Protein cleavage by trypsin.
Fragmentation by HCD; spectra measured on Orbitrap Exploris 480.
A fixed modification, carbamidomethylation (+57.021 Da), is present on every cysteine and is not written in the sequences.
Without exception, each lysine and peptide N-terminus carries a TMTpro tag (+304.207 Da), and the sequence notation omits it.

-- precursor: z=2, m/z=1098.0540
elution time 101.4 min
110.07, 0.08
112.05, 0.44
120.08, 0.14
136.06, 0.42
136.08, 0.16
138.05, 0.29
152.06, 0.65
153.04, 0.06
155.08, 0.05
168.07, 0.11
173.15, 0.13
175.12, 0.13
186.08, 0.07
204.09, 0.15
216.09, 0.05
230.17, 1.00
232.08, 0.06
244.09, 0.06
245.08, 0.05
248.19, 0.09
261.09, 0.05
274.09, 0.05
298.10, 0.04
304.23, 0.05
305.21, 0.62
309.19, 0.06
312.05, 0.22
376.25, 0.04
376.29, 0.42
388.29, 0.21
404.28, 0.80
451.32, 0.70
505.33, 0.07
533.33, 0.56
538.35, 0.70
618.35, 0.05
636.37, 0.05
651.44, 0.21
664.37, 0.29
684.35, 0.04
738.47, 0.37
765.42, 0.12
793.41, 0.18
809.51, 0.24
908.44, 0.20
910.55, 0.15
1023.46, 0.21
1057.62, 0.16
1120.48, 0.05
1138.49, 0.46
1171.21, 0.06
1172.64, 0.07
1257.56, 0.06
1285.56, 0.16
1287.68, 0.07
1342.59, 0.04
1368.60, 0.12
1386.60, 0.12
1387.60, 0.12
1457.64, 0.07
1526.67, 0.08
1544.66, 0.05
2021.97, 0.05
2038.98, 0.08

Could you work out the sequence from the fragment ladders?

With a charge of 2+, the precursor at m/z 1098.0540 amounts to 2194.093 Da as a neutral molecule.

y ladder, starting at 19.018 for water plus a proton, read from the C-terminus:
y1 451.32: +432.30 = K(+304.21)
y2 538.35: +87.03 = S
y3 651.44: +113.09 = L/I
y4 738.47: +87.03 = S
y5 809.51: +71.04 = A
y6 910.55: +101.04 = T
y7 1057.62: +147.07 = F
y8 1172.64: +115.02 = D
y9 1287.68: +115.04 = D
Step from the last y ion to MH+: 907.42 = an open gap

b series, N-terminal residue first, counted from a proton (1.007):
b1 404.28: +403.27 = V with the terminal +304.21
b2 533.33: +129.05 = E
b3 664.37: +131.04 = M
b4 793.41: +129.04 = E
b5 908.44: +115.03 = D
b6 1023.46: +115.02 = D
b7 1138.49: +115.03 = D
b8 1285.56: +147.07 = F
b9 1386.60: +101.04 = T
b10 1457.64: +71.04 = A
b11 1544.66: +87.02 = S
Delta mass, final b ion to full peptide (MH+ minus water): 632.43 = an open gap

With a calculated mass of 2194.096 Da, VEMEDDDFTASLSK is the matched peptide. These steps cannot tell L from I.

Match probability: 99%
Annotation: 404.28 (b1+); 451.32 (y1+); 538.35 (y2+); 305.21 (cleaved tag); 533.33 (b2+); 1138.49 (b7+); 376.29 (a1+); 738.47 (y4+); 664.37 (b3+); 809.51 (y5+); 1023.46 (b6+); 651.44 (y3+); 908.44 (b5+); 793.41 (b4+); 1285.56 (b8+); 1057.62 (y7+); 910.55 (y6+); 120.08 (immonium F); 1387.60 (b9+ isotope); 1386.60 (b9+); 1368.60 (b9-H2O+); 1526.67 (b11-H2O+); 1287.68 (y9+); 1457.64 (b10+); 1172.64 (y8+); 505.33 (a2+); 1257.56 (a8+); 1544.66 (b11+); 245.08 (int. ED); 261.09 (int. EM); 1120.48 (b7-H2O+); 636.37 (a3+)